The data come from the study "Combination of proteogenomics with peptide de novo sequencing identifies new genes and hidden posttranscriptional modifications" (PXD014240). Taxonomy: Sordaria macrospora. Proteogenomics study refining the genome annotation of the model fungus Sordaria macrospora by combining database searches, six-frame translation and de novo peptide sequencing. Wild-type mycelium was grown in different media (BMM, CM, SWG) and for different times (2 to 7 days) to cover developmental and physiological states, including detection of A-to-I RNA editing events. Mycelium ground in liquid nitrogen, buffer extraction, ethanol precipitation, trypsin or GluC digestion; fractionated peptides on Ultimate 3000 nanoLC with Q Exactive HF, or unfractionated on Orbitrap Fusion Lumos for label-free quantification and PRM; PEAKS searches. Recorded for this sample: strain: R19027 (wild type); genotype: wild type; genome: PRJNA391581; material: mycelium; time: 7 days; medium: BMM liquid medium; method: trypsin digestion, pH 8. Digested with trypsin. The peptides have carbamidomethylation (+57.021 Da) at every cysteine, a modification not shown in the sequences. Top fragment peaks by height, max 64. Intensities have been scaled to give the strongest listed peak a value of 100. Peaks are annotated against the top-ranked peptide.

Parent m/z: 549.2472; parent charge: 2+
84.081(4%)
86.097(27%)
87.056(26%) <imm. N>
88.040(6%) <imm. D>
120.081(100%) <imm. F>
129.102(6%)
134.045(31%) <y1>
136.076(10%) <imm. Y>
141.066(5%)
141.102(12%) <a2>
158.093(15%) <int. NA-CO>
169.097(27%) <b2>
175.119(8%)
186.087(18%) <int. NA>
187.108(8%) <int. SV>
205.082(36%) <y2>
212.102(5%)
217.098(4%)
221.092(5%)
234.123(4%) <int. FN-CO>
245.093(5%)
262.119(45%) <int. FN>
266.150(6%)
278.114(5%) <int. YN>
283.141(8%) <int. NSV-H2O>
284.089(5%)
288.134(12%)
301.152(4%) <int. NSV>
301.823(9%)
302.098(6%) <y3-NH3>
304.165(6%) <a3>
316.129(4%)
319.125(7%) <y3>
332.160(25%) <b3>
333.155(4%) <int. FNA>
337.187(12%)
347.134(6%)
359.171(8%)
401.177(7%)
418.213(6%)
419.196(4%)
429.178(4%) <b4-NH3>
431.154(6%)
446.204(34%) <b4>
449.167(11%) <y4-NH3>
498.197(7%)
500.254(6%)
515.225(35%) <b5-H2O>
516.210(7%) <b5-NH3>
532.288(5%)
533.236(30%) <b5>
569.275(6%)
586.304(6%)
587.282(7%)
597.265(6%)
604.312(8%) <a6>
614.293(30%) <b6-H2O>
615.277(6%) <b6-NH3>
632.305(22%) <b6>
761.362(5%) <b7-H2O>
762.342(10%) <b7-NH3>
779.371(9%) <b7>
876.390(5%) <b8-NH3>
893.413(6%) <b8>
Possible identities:
#1 PAYNSVFNAD [0.99]
Modifications: none
Formula: C49H68N12O17
Mass error: -2.5 ppm
Share of listed intensity explained: 76%
Cleavages seen: 8 of 9
Source protein: Actin-related protein 2/3 complex subunit 3 (SMACR_05714, A0A8S8ZR74)
Measured neutral mass: 1096.480 Da
Termini: one end was not made by the enzyme
Stretches of unproven order: P1-A2